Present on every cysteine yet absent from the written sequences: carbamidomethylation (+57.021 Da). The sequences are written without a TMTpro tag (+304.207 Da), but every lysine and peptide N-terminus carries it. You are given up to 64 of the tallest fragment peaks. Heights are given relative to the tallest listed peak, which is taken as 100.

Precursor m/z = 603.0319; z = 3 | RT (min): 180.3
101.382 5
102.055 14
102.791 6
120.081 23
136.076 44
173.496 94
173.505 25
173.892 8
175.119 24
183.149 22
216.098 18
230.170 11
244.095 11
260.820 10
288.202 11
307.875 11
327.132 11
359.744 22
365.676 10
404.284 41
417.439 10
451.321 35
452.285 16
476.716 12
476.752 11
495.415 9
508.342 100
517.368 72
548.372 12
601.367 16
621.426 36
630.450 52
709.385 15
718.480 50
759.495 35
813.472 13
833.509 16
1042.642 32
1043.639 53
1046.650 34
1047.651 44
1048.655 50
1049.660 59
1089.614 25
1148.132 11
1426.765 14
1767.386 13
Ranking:
1) VILESQDPLGK [confident]
Elemental formula: C69[13C]14H141N15[15N]4O24
Monoisotopic mass: 1806.0748 Da
Mass error: -0.5 ppm
Intensity explained: 39%
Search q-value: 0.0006
Organism: Mus musculus
Residues whose order the peaks leave open: S5-Q6
Peak assignments:
508.342 → y2
517.368 → b2
630.450 → b3
718.480 → y4
404.284 → b1
621.426 → y3
759.495 → b4
451.321 → y1
1089.614 → b7
359.744 → y4^2
833.509 → y5
102.055 → immonium E

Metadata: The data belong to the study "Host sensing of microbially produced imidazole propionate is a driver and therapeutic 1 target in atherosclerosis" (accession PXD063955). The sample was prepared from Mus musculus. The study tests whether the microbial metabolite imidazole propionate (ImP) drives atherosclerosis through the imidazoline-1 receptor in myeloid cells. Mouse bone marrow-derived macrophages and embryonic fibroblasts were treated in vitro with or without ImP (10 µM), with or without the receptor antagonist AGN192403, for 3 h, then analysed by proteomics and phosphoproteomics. For digestion, trypsin was used. For these measurements the instrument was Orbitrap Fusion and fragmentation was done by HCD.